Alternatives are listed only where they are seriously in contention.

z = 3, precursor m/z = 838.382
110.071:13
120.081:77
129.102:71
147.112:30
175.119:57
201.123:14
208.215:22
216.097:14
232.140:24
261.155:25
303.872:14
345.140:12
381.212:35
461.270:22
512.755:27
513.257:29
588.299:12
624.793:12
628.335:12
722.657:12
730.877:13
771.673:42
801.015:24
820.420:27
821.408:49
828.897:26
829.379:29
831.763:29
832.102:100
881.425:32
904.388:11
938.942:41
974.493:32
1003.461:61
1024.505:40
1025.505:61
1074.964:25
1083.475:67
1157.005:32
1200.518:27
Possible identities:
* LSFC(cam)EDQNAQDRNSKGSDSLNK (0.90)
Modified residues: carbamidomethylation on C4
Monoisotopic mass: 2512.1248 Da
Backbone bonds with an ion: 9 of 21
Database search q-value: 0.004
Measured neutral mass: 2512.124 Da
Order not fixed by the main ion series: Q7-D18, S19-L20
Peak labels: 147.112 (y1) | 261.155 (y2) | 461.270 (y4) | 881.425 (y16++) | 938.942 (y17++) | 1003.461 (y18++) | 1083.475 (y19++) | 722.657 (y19+++) | 1157.005 (y20++) | 771.673 (y20+++) | 1200.518 (y21++) | 201.123 (b2) | 129.102 (y1-H2O) | 1074.964 (y19-NH3++) | 120.081 (imm F)

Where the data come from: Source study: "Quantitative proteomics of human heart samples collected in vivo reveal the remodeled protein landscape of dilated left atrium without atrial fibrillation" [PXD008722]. This one is from Homo sapiens. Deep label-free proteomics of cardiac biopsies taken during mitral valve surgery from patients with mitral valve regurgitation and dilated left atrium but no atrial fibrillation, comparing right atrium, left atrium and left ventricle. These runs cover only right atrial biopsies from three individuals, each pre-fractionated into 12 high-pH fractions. Recorded for this sample: material: right atrium biopsy; clinical group: mitral valve regurgitation; fraction: 9. The peptides result from digestion with trypsin. Instrument: Q Exactive (fragmentation by HCD).